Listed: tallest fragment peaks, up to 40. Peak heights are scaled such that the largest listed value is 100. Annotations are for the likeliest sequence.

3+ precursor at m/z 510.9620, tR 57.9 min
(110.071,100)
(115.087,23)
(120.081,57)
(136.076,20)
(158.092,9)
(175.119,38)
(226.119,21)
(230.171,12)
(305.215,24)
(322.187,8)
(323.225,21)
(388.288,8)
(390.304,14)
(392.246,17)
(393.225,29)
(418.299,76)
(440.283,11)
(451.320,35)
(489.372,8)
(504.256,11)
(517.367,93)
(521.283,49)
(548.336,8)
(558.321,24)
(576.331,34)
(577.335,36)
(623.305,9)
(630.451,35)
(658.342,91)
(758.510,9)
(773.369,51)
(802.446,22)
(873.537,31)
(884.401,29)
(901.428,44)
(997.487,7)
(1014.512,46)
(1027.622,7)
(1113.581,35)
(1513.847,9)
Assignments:
immonium H: 110.071
b2: 517.367
y5: 658.342
b1: 418.299
immonium F: 120.081
y6: 773.369
y4: 521.283
y8: 1014.512
y7: 901.428
y1: 175.119
y9: 1113.581
b3: 630.451
b5: 873.537
y7-NH3: 884.401
y3: 393.225
cleaved tag: 305.215
a1: 390.304
y4-NH3: 504.256
b4: 758.510
y1-NH3: 158.092
a2: 489.372
y2: 322.187
y8-NH3: 997.487
Call: [TMTpro]-LVLQDHQAFR
Est. probability: 99%
Other possibilities: -
Modified residues: a TMTpro tag on the N-terminus; Molecular formula: C63[13C]7H112N18[15N]2O18; Theoretical neutral mass: 1529.8639 Da; Backbone bonds with an ion: 9 of 9; Source protein: Snf2-related CREBBP activator protein (Srcap, A0A8I5ZYJ1); Protein positions: 735-744; Organism: Rattus norvegicus; Measured neutral mass: 1529.864 Da

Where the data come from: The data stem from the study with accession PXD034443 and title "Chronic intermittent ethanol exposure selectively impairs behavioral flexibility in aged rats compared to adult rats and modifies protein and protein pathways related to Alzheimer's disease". The sample was taken from Rattus norvegicus. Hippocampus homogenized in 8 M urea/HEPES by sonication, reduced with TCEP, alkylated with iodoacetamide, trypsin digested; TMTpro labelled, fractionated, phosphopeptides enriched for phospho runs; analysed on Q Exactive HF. Sample conditions: material: hippocampus; time: young adult (8 weeks old at start); tmt mix: ethanol gavage and water gavage rats; fraction: 8. Cleaved with trypsin. Data acquired on Q Exactive HF.